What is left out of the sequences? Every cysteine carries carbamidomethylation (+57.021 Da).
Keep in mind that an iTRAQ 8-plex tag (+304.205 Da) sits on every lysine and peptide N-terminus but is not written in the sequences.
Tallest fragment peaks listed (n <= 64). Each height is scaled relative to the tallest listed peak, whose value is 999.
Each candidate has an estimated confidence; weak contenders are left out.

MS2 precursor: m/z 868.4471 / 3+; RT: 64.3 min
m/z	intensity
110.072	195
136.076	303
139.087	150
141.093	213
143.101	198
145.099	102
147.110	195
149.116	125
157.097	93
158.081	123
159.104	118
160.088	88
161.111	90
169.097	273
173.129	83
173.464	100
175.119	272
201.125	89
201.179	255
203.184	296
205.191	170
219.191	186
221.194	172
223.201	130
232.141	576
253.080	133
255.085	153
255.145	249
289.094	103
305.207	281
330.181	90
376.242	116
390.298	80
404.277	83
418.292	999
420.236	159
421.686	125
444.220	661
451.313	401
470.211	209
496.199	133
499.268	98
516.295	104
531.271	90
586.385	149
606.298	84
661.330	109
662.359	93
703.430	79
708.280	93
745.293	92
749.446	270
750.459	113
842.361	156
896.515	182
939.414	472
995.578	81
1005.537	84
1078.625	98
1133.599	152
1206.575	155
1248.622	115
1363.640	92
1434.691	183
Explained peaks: y1 +R at 175.119, y2 +G at 232.141, y4 +PD at 444.220, y8 at 842.361, y8++ at 421.686, y9 +P at 939.414, y9++ at 470.211, y12 +PAV at 1206.575, b1 +I at 418.292, b3 +PA at 586.385, b4 +Y at 749.446, b5 +F at 896.515, b6 +V at 995.578, b7-H2O at 1078.625, a1 at 390.298, int(PA) at 169.097, int(VT-CO) at 173.129, int(VT) at 201.125, imm Y at 136.076
Candidate: IPAYFVTVSDPAVPPGEDPDGR - 99%
Modified residues: only the fixed ones; Matched intensity: 45%; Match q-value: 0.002

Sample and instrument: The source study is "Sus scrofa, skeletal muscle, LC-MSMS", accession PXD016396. Species: Sus scrofa domesticus. Recorded for this sample: run type: fraction series; strain: Duroc x Landrace x Large White crossbred; material: longissimus dorsi skeletal muscle; multiplexed diets: control (1.31% lysine), lysine deficiency (0.83% lysine), lysine rescue, pooled reference; fraction: 14. Cleaved with trypsin. The peptide ions were fragmented by HCD; the mass spectrometer was Orbitrap Fusion.